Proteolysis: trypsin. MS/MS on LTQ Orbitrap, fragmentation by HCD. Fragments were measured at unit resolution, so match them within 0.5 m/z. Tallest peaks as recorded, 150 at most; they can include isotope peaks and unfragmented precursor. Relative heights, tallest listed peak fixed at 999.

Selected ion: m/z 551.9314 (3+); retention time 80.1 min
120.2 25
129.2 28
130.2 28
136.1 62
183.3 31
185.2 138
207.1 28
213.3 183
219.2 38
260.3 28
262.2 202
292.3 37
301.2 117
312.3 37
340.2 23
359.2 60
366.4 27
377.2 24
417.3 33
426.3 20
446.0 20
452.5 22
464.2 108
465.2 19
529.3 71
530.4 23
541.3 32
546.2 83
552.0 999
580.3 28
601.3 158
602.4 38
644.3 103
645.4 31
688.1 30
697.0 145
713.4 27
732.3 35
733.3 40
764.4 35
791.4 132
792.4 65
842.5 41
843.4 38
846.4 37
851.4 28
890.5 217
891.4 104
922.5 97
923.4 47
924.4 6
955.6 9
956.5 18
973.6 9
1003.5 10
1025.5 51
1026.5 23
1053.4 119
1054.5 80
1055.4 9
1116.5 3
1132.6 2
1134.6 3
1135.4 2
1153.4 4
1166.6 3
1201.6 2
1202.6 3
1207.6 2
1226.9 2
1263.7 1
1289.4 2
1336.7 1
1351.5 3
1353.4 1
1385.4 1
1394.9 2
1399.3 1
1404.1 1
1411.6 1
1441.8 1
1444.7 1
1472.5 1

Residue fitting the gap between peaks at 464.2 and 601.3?
The residue mass of histidine (H) is 137.1, which matches the gap of 137.1.

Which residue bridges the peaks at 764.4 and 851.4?
The observed gap, 87.0, agrees with the residue mass of serine (S), 87.0.

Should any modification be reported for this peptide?
None to report.

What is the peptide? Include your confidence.
1) SFRPIYSAMHSDSR (prob. 99%)

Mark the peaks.
mz,ion
136.1,immonium Y
207.1,a2
262.2,y2
301.2,b5++ or y5++
359.2,y3-H2O
377.2,y3
417.3,b7-H2O++
426.3,b7++
446.0,y8++
464.2,y4
465.2,y4 isotope
546.2,parent-H2O+++
601.3,y5
602.4,y5 isotope
688.1,b12-H2O++
697.0,b12++
732.3,y6
764.4,b6
851.4,b7
890.5,y8
891.4,y8 isotope
922.5,b8
923.4,b8 isotope
1053.4,y9
1054.5,y9 isotope
1166.6,y10
1263.7,y11

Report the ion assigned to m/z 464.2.
The peak at m/z 464.2 belongs to y4, i.e. the last 4 residues (SDSR), charge 1+.